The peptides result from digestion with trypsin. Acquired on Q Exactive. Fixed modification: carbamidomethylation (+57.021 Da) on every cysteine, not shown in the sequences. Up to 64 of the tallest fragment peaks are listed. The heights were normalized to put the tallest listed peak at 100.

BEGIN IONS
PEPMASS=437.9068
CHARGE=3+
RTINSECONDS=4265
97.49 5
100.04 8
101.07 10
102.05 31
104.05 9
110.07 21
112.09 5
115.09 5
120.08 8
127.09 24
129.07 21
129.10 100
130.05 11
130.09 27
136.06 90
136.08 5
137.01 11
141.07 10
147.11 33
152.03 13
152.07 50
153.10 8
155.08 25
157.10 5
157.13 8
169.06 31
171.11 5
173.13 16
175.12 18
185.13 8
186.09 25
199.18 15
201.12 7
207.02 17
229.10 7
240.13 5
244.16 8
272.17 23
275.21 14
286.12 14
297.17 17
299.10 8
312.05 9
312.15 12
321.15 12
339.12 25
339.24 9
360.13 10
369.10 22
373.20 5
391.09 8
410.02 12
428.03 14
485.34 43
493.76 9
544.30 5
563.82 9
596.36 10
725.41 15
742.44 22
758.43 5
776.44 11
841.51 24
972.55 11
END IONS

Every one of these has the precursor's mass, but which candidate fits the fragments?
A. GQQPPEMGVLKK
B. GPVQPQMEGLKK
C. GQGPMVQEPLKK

C

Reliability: 99%
Marked peaks: [(147.11, "y1"), (275.21, "y2"), (485.34, "y4"), (742.44, "y6"), (841.51, "y7"), (972.55, "y8"), (563.82, "y10^2+"), (186.09, "b2"), (129.10, "y1-H2O"), (130.09, "y1-NH3"), (725.41, "y6-NH3"), (169.06, "b2-NH3"), (286.12, "int GPM"), (339.24, "int PLK"), (101.07, "imm. Q"), (102.05, "imm. E"), (104.05, "imm. M")]